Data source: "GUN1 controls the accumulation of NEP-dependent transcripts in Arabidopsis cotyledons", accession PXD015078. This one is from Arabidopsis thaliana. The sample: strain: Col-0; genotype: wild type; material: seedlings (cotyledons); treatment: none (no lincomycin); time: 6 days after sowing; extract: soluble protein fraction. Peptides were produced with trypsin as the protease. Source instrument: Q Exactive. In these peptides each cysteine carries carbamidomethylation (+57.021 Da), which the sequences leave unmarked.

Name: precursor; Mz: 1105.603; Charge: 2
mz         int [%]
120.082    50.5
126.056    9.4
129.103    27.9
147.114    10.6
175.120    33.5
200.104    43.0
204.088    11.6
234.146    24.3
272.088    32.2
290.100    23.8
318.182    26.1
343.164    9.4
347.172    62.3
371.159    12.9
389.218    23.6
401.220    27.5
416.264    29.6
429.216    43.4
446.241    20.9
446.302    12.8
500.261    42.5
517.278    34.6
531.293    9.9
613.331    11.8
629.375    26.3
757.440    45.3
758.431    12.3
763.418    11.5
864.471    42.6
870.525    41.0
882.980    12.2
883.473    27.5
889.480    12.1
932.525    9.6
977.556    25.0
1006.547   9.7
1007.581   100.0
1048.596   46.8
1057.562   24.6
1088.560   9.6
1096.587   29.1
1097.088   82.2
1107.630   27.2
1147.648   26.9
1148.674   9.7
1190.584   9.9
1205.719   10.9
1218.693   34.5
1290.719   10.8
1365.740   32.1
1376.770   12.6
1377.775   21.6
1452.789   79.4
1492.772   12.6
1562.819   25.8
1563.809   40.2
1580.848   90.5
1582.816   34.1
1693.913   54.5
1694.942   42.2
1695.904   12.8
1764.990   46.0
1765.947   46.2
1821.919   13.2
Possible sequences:
  QAFVAIQSCVVHLQNVGLAR 99%
Calculated monoisotopic mass: 2209.1790 Da
Matched intensity: 62%
Backbone bonds with an ion: 15 of 19
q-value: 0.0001
Residues the ladder does not order: Q1-A2, G17-A19
Assigned peaks:
120.08 F immonium
175.12 y1
200.10 b2
318.18 internal-AFV
347.17 b3
389.22 internal-AFVA
416.26 y4
429.22 b4-NH3
446.24 b4
500.26 b5-NH3
517.28 b5
613.33 b6-NH3
629.38 y6
757.44 y7
758.43 b7
870.53 y8
882.98 y16++
932.53 y17++
1007.58 y9
1096.59 p-H2O++
1097.09 p-NH3++
1205.72 y11
1365.74 y12
1452.79 y13
1562.82 y14-H2O
1563.81 b14-H2O
1580.85 y14
1693.91 y15
1695.90 b15
1764.99 y16